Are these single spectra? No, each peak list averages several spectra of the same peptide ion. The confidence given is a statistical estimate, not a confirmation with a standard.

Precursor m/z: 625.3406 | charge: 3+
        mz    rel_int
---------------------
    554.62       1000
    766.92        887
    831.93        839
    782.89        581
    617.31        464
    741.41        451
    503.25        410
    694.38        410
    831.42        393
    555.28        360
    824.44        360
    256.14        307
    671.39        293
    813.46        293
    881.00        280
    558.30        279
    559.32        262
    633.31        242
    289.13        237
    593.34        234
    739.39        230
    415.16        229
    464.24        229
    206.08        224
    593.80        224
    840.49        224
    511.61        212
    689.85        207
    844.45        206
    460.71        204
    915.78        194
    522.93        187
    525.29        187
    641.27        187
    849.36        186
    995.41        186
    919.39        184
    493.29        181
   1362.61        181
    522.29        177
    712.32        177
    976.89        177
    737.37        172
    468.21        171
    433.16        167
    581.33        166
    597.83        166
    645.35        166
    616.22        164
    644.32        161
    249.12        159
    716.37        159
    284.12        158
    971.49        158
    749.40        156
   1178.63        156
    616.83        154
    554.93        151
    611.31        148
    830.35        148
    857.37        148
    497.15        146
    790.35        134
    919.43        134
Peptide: VLPWEAEVHAALFVHR
Certainty: 0.99
Molecular formula: C89H132N24O21
Calculated mass: 1872.9999 Da
Cleavages seen: 8 of 15
Peak assignments:
558.30  y4
671.39  y5
813.46  y7
525.29  y9(2+)
1178.63  y10
689.85  y12(2+)
782.89  y13(2+)
831.42  y14(2+)
554.62  y14(3+)
616.83  y11-NH3(2+)

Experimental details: Organism: Zea mays. Fragmentation technique: CID.